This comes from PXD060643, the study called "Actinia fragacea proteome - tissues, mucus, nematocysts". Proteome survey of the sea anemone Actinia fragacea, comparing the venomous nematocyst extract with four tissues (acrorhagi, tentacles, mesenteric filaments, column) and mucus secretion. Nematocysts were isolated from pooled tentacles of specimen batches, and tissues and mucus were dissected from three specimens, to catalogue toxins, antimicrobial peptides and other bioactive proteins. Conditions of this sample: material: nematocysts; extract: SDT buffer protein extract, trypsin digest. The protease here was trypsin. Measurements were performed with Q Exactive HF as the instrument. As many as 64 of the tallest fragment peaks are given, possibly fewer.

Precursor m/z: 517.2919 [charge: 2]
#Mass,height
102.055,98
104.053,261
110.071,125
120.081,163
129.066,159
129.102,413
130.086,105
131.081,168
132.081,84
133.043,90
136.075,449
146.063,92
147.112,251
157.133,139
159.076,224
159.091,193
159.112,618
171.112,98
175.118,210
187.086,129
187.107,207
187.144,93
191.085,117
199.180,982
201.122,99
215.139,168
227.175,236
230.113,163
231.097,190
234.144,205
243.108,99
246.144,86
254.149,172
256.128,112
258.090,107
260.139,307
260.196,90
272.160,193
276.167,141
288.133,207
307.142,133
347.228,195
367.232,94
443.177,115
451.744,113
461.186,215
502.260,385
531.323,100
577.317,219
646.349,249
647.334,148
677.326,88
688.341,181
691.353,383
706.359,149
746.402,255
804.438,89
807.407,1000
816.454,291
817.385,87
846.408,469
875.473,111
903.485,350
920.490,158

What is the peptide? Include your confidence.
LLTETEISK
Assignment confidence: high, 99%

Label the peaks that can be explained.
Imm-E	102.055
y_1-H2O+	129.102
y_1-NH3+	130.086
y_1+	147.112
a_2+	199.180
b_2+	227.175
y_2+	234.144
y_3+	347.228
y_8-H2O++	451.744
int(TETE)	461.186
y_5+	577.317
y_6+	706.359
y_7+	807.407
y_8+	920.490

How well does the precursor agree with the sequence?
The theoretical m/z is 517.2924, which gives an error of -1.0 ppm.